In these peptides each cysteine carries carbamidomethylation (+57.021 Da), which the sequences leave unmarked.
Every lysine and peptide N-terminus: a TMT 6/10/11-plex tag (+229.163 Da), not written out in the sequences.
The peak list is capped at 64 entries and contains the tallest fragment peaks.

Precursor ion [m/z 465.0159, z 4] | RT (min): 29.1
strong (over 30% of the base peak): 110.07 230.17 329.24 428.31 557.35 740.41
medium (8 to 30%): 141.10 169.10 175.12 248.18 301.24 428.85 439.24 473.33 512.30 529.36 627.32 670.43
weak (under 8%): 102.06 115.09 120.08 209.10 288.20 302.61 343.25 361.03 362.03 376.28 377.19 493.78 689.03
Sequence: VVEIAPAAHLDSHLR (99%)
Modifications: only the fixed ones
Chemical formula: C80[13C]4H138N23[15N]O23
Share of listed intensity explained: 83%
Bond coverage: 10 of 14
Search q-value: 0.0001
Protein's organism: Danio rerio
Interpreted peaks: 102.06 is imm(E), 110.07 is imm(H), 141.10 is internal AP-CO, 169.10 is internal AP, 175.12 is y1, 209.10 is internal AH, 230.17 is cleaved tag, 288.20 is y2, 301.24 is a1, 329.24 is b1, 377.19 is internal PAAH, 428.31 is b2, 439.24 is y7^2, 512.30 is y4, 529.36 is a3, 557.35 is b3, 627.32 is y5, 670.43 is b4, 740.41 is y6

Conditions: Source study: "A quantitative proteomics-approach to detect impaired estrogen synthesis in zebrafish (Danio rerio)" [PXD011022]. The biological material was derived from Danio rerio. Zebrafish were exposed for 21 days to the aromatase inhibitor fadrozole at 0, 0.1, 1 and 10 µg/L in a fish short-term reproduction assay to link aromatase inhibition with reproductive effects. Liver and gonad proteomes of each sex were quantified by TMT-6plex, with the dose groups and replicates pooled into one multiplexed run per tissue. Experimental condition: material: liver; time: 21 days exposure. Digestion protease: trypsin. The instrument in this experiment was Q Exactive.